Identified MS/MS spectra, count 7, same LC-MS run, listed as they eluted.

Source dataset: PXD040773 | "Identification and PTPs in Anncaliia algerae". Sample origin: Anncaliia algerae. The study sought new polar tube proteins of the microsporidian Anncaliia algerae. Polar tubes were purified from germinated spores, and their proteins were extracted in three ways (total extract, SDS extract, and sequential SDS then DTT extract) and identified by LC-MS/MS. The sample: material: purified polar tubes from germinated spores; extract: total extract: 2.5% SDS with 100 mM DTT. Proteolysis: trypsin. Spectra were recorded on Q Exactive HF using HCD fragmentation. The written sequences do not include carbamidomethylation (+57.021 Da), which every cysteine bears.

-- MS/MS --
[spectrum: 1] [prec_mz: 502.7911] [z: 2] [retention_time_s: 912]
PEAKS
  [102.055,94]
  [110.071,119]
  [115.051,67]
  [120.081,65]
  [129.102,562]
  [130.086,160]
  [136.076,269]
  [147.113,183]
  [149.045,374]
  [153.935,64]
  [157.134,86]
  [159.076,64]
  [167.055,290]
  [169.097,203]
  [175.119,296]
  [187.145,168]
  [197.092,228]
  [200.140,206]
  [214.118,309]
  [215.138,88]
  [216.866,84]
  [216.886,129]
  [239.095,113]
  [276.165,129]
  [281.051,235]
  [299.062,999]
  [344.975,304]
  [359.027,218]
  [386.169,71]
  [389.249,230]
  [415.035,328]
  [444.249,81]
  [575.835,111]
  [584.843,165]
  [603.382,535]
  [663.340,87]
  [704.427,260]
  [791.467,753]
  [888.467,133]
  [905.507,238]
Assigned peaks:
* 175.119 = y1
* 276.165 = y2
* 389.249 = y3
* 603.382 = y5
* 704.427 = y6
* 791.467 = y7
* 905.507 = y8
* 214.118 = b2
* 888.467 = y8-NH3
* 444.249 = y8-H2O++
* 197.092 = b2-NH3
Peptide: VNSTTILTR, probability 99%

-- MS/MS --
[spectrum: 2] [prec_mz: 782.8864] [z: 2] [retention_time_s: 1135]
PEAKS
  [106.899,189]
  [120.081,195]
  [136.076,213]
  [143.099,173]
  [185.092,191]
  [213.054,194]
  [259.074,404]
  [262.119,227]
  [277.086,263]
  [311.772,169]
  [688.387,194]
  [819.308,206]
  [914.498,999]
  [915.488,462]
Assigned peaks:
* 688.387 = y6
* 914.498 = y8
* 277.086 = b2
* 259.074 = b2-H2O
* 262.119 = internal-FN
* 120.081 = F immonium
Peptide: EM(+15.99)FNIPEGENIKK, probability 90%

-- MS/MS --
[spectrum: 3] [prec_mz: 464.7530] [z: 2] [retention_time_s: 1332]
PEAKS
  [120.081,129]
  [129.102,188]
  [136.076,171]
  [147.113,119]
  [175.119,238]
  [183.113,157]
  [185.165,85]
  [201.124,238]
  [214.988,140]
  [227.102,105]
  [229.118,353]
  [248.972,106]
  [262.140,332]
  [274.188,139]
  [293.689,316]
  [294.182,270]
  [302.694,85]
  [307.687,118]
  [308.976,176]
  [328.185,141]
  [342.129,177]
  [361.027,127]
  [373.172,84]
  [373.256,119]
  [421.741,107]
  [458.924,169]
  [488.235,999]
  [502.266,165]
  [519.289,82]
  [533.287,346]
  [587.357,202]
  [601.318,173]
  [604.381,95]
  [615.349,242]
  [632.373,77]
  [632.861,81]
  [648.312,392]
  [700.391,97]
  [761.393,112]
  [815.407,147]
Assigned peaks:
* 147.113 = y1
* 262.140 = y2
* 488.235 = y4
* 601.318 = y5
* 700.391 = y6
* 815.407 = y7
* 229.118 = b2
* 328.185 = b3
* 129.102 = y1-H2O
* 373.172 = y3-H2O
* 201.124 = a2
* 342.129 = internal-PED
Peptide: LDVLPEDK, probability 99%

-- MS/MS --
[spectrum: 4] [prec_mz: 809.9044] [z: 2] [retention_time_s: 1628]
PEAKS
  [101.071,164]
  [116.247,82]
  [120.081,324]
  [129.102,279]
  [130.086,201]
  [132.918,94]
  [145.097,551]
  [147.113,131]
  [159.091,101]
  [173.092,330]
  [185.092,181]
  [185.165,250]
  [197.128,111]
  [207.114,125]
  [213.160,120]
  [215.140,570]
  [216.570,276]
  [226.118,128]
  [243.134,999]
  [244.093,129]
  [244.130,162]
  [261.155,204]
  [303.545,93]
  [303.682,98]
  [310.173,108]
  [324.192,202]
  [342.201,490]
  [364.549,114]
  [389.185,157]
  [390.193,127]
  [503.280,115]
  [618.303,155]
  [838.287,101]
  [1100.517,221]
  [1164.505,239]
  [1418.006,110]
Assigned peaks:
* 147.113 = y1
* 261.155 = y2
* 390.193 = y3
* 503.280 = y4
* 618.303 = y5
* 1164.505 = y11
* 243.134 = b2
* 342.201 = b3
* 129.102 = y1-H2O
* 130.086 = y1-NH3
* 244.130 = y2-NH3
* 1100.517 = y11-CH4SO
* 324.192 = b3-H2O
* 215.140 = a2
* 185.165 = internal-IV-CO
* 213.160 = internal-IV
* 244.093 = internal-EN
* 389.185 = internal-IGAM(+15.99)
Peptide: EIVIGAM(+15.99)EAADLENK, probability 99%

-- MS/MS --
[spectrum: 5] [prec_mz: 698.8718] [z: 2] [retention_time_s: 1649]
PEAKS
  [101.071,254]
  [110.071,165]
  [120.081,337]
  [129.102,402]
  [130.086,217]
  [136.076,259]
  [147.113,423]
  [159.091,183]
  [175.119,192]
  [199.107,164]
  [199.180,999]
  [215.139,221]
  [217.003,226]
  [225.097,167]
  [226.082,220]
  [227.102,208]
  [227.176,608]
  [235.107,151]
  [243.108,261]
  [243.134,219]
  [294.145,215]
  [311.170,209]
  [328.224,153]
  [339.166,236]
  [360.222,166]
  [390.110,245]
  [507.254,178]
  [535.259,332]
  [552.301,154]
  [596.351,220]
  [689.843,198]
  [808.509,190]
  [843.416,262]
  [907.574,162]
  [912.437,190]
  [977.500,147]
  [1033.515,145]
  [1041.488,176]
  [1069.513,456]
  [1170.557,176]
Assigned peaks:
* 147.113 = y1
* 552.301 = y4
* 843.416 = y6
* 1069.513 = y8
* 535.259 = y8++
* 1170.557 = y9
* 227.176 = b2
* 328.224 = b3
* 129.102 = y1-H2O
* 130.086 = y1-NH3
* 199.180 = a2
* 199.107 = internal-TP
* 215.139 = internal-IT
* 227.102 = internal-PE
* 101.071 = Q immonium
* 136.076 = Y immonium
Peptide: IITPEYQEYLK, probability 99%

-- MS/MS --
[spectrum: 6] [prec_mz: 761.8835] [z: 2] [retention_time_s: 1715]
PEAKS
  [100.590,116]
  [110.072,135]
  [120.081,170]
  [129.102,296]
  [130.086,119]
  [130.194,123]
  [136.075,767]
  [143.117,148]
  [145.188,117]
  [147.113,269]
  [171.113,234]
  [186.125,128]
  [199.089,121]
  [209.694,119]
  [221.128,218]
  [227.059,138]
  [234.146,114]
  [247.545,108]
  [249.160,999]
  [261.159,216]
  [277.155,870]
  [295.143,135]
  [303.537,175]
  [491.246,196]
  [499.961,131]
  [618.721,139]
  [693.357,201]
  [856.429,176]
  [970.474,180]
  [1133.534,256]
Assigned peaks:
* 147.113 = y1
* 693.357 = y6
* 856.429 = y7
* 970.474 = y8
* 1133.534 = y9
* 277.155 = b2
* 129.102 = y1-H2O
* 130.086 = y1-NH3
* 249.160 = a2
* 136.075 = Y immonium
Peptide: LYIYNYSSCVIK, probability 99%

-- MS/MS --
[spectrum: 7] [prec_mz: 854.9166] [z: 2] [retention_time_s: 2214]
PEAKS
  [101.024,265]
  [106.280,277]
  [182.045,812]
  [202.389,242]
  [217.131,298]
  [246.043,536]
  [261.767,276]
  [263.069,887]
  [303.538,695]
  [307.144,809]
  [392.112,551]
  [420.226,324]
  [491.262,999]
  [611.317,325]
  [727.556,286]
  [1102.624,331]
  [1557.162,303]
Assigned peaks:
* 307.144 = y2
* 420.226 = y3
* 491.262 = y4
* 1102.624 = y10
* 263.069 = b2
* 392.112 = b3
Peptide: DM(+15.99)ESQANSILLALCK, probability 90%